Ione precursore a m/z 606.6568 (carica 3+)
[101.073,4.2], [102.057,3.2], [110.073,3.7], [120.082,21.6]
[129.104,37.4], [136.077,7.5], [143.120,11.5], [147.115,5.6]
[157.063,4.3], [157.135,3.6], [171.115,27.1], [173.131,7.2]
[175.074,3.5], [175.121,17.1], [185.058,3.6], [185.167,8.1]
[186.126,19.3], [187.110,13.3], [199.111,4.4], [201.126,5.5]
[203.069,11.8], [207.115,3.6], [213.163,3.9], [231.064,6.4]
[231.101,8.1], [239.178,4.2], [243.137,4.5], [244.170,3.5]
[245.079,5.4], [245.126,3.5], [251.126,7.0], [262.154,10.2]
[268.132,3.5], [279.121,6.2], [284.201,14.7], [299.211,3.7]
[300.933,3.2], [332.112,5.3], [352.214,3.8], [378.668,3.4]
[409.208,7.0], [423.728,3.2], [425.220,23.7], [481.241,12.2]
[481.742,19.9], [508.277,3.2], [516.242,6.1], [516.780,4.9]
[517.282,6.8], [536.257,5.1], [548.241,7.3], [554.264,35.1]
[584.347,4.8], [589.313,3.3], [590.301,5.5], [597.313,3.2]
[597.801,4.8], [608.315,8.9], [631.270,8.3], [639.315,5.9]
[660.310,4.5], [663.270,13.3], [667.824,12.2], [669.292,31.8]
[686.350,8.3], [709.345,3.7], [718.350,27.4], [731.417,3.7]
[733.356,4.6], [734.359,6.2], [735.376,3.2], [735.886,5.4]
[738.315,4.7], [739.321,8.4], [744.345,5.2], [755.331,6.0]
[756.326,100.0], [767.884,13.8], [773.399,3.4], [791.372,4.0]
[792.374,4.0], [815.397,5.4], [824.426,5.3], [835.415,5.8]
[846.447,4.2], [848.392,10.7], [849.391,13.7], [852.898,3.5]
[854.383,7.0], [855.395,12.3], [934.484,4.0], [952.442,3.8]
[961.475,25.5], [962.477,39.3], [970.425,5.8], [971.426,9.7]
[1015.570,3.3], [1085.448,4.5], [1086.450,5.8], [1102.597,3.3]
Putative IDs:
1. VAIVTGPVEHAIN[+0.9840]GM[+15.9949]HR [high, 98%]
PTMs: deamidation on N13 and oxidation on M15
Formula: C78H128N24O24S
Precursor error: +12.7 ppm
Share of listed intensity explained: 19%
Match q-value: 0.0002
Identified fragments:
mz,ion
102.057,imm E
110.073,imm H
143.120,a2
171.115,b2
175.121,y1
284.201,b3
516.242,y4
631.270,y5
639.315,y11++
667.824,y12++
686.350,y13-CH4SO++
709.345,y13-H2O++
718.350,y13++
735.886,y14-CH4SO++
767.884,y14++
815.397,y7
824.426,y15++

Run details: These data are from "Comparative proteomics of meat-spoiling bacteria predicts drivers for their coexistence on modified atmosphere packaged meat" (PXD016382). The sample: material: bacterial cells; medium: meat simulation medium; time: exponential growth phase. The proteins were cleaved with trypsin. MS/MS on Q Exactive HF-X, fragmentation by HCD.